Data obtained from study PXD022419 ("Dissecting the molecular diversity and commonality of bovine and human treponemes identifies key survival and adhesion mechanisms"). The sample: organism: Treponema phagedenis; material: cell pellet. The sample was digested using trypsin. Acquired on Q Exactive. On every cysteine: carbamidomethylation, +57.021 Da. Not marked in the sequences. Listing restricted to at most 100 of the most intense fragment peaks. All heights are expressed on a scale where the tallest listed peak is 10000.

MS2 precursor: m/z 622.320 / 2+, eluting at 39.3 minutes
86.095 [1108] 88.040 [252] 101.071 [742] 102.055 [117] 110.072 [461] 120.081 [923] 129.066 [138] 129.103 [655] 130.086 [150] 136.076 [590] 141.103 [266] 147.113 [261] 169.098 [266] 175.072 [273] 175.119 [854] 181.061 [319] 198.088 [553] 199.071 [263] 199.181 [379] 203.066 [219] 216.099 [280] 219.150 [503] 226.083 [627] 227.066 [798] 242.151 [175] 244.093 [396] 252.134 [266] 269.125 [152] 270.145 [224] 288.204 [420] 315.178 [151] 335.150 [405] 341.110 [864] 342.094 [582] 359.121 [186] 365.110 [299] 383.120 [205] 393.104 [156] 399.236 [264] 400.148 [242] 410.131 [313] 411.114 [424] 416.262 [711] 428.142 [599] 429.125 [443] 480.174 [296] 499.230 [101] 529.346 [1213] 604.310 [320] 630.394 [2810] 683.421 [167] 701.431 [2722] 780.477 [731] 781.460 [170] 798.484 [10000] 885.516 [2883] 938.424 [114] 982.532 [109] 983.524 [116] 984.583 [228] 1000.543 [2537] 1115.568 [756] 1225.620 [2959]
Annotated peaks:
175.119  y1
288.204  y2
416.262  y3
529.346  y4
630.394  y5
701.431  y6
798.484  y7
885.516  y8
1000.543  y9
1115.568  y10
244.093  b2
359.121  b3
399.236  y3-NH3
683.421  y6-H2O
780.477  y7-H2O
781.460  y7-NH3
982.532  y9-H2O
983.524  y9-NH3
226.083  b2-H2O
227.066  b2-NH3
341.110  b3-H2O
342.094  b3-NH3
428.142  b4-H2O
429.125  b4-NH3
938.424  b9-H2O
101.071  a1
216.099  a2
141.103  int PA-CO
169.098  int PA
175.072  int DS-CO
203.066  int DS
242.151  int LQ
252.134  int PAT-H2O
270.145  int PAT
86.095  imm L/I
88.040  imm D
Candidate peptides:
- QDDSPATLQLR, 99%
Elemental formula: C51H86N16O20; Calculated monoisotopic mass: 1242.6204 Da; Share of listed intensity explained: 75%; Bonds covered: 10 of 10; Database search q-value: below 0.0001; Observed mass: 1242.625 Da